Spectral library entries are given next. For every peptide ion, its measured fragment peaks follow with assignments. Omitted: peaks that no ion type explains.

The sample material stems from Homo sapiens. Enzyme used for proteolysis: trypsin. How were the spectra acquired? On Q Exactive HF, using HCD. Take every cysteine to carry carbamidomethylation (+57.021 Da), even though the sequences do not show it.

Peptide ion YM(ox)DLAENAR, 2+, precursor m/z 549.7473
788.3880 / 421 "y7"
560.2795 / 367 "y5"
360.1998 / 126 "y3"
311.1080 / 133 "b2"
175.1194 / 237 "y1"
136.0765 / 999 "imm. Y"
86.0977 / 199 "imm. L/I"
Conf.: 99%

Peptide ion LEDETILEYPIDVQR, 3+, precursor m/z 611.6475
1019.5192 / 74 "y8"
890.4713 / 108 "y7"
727.4090 / 678 "y6"
701.3331 / 59 "b6"
683.3238 / 60 "b6-H2O"
630.3559 / 177 "y5"
588.2515 / 48 "b5"
570.2377 / 64 "b5-H2O"
517.2728 / 286 "y4"
402.2452 / 177 "y3"
364.2060 / 81 "y6(2+)"
346.1252 / 53 "internal-DET"
328.1148 / 87 "internal-DET-H2O"
326.1712 / 75 "internal-PID"
245.0763 / 46 "internal-ED"
243.1337 / 111 "b2"
227.1758 / 127 "internal-IL"
215.1389 / 119 "a2"
211.1438 / 371 "internal-PI"
199.1795 / 73 "internal-IL-CO"
183.1491 / 366 "internal-PI-CO"
175.1189 / 999 "y1"
158.0925 / 59 "y1-NH3"
136.0757 / 431 "imm. Y"
Conf.: 99%

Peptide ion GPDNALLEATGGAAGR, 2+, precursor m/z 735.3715
1315.6532 / 82 "y14"
1200.6357 / 108 "y13"
1086.5863 / 194 "y12"
1015.5533 / 722 "y11"
902.4700 / 999 "y10"
789.3864 / 881 "y9"
771.3751 / 107 "y9-H2O"
664.3236 / 44 "b7-NH3"
660.3434 / 609 "y8"
589.3041 / 294 "y7"
568.2720 / 60 "b6"
551.2462 / 228 "b6-NH3"
488.2599 / 194 "y6"
455.1886 / 113 "b5"
438.1621 / 358 "b5-NH3"
398.1663 / 95 "internal-PDNA"
384.1506 / 93 "b4"
367.1227 / 129 "b4-NH3"
327.1287 / 98 "internal-PDN"
303.1758 / 61 "y3"
270.1073 / 161 "b3"
232.1404 / 46 "y2"
213.0870 / 166 "internal-PD"
186.0870 / 47 "internal-NA"
175.1189 / 93 "y1"
158.0926 / 60 "y1-NH3"
155.0815 / 113 "b2"
127.0869 / 135 "a2"
Conf.: 99%

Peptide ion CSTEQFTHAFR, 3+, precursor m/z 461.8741
906.4614 / 196 "y7"
778.4021 / 282 "y6"
631.3344 / 373 "y5"
530.2841 / 318 "y4"
393.2229 / 346 "y3"
322.1867 / 142 "y2"
265.6453 / 180 "y4(2+)"
220.0749 / 179 "a2"
175.1191 / 646 "y1"
133.0430 / 304 "a1"
120.0810 / 999 "imm. F"
110.0716 / 326 "imm. H"
102.0554 / 154 "imm. E"
101.0714 / 165 "imm. Q"
Conf.: 99%

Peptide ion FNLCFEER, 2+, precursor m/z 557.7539
967.4236 / 42 "y7"
853.3874 / 158 "y6"
740.3019 / 201 "y5"
580.2745 / 163 "y4"
433.2036 / 39 "y3"
375.2027 / 39 "b3"
304.1621 / 118 "y2"
262.1176 / 212 "b2"
245.0920 / 84 "b2-NH3"
234.1227 / 36 "a2"
175.1189 / 148 "y1"
120.0810 / 999 "imm. F"
102.0550 / 42 "imm. E"
86.0969 / 253 "imm. L/I"
84.0448 / 84 "imm. E-H2O"
Conf.: 99%